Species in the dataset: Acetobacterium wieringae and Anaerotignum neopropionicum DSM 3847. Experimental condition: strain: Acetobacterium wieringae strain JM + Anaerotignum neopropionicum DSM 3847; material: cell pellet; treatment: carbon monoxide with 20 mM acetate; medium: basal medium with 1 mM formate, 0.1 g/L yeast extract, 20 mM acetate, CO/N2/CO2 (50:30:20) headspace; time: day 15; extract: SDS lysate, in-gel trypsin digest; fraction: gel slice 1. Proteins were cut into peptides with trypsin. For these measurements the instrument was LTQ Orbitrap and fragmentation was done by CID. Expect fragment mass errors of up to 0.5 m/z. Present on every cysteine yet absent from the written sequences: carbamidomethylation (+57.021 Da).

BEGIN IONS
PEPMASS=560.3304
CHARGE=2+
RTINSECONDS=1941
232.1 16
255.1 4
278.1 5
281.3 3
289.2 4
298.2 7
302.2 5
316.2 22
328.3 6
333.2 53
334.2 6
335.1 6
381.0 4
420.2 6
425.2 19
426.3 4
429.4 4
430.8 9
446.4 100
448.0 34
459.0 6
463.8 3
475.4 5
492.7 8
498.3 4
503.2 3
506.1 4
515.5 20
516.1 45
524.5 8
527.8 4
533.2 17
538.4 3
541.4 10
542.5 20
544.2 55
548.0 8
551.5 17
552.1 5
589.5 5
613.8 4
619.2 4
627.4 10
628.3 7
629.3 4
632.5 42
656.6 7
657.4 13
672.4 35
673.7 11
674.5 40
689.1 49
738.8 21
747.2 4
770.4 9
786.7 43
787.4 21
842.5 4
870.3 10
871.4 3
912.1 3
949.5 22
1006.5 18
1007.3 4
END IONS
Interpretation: IGYNIIITGR
Estimated confidence: 99%
Modifications: none
Molecular formula: C51H86N14O14
Monoisotopic mass: 1118.6448 Da
Mass error: +1.3 ppm
Intensity explained: 51%
From protein: Electron transfer flavoprotein small subunit (acrB_2, A0A136WBL4)
Protein positions: 108-117
Measured neutral mass: 1118.646 Da
Peak assignments: y2 (232.1), b3-18 or y3-17 (316.2), y3 (333.2), a4 (420.2), y4 (446.4), b4 (448.0), y8^2+ (475.4), y5-18 (541.4), y5-17 (542.5), prec-18^2+ (551.5), b6-17 (657.4), y6 (672.4), b6 (674.5), b7-17 (770.4), y7 (786.7), b7 (787.4), y8 (949.5), y9 (1006.5), y9 isotope (1007.3)